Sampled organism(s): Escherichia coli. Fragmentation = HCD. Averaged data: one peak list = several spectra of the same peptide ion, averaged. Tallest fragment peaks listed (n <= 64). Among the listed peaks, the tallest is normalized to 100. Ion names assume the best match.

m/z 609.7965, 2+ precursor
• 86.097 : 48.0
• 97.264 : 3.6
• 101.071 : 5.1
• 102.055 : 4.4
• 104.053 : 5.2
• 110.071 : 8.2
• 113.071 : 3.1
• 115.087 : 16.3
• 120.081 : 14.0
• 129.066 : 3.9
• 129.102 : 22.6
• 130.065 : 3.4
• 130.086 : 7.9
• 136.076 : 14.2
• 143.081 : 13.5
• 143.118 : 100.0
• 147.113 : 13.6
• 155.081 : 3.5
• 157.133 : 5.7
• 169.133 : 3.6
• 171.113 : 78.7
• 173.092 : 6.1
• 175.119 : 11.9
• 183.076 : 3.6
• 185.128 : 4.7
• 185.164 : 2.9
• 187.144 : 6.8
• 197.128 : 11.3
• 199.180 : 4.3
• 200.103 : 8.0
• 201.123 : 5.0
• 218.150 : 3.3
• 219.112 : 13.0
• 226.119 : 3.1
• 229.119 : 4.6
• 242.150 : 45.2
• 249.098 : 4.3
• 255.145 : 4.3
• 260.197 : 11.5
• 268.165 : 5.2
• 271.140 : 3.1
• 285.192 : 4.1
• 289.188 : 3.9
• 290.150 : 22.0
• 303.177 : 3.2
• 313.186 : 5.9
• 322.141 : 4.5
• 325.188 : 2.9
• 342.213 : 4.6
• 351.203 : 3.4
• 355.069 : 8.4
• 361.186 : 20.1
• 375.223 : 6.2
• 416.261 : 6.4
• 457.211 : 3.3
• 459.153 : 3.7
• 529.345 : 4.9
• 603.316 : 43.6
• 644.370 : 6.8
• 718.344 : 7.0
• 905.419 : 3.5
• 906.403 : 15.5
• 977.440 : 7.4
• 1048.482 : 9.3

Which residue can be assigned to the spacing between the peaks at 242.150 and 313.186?
The peaks are 71.036 apart, matching alanine (A) with residue mass 71.037.

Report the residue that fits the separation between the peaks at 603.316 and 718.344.
The distance between the peaks is 115.028, which fits the residue mass of asparagine (N) with deamidation, 115.027.

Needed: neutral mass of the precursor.
The calculation (m/z − 1.00728) × 2 returns 1217.578 Da.

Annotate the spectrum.
y1 +K = 147.113, y2 +L = 260.197, y3 +D = 375.223, y5 +PM = 603.316, y6 +N[+0.9840] = 718.344, y8 +GM = 906.403, y9 +A = 977.440, y10 +A = 1048.482, b2 +AV = 171.113, b3 +A = 242.150, b4 +A = 313.186, y1-H2O = 129.102, y1-NH3 = 130.086, a2 = 143.118, a4 = 285.192, int. AG-CO = 101.071, int. AA-CO = 115.087, int. AG = 129.066, int. AA = 143.081, int. AAG = 200.103, int. DL-CO = 201.123, int. DL = 229.119, int. PMDL = 457.211, int. N[+0.9840]PMD = 459.153, imm L/I = 86.097, imm M = 104.053

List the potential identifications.
AVAAGMN[+0.9840]PMDLK (high)

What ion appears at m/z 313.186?
m/z 313.186 is identified as b4, representing the first 4 residues (AVAA), charge 1+.

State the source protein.
Chaperonin GroEL (groEL, P0A6F5), residues 106 to 117.

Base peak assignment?
Assignment for m/z 143.118: a2, i.e. the first 2 residues (AV), charge 1+, minus CO.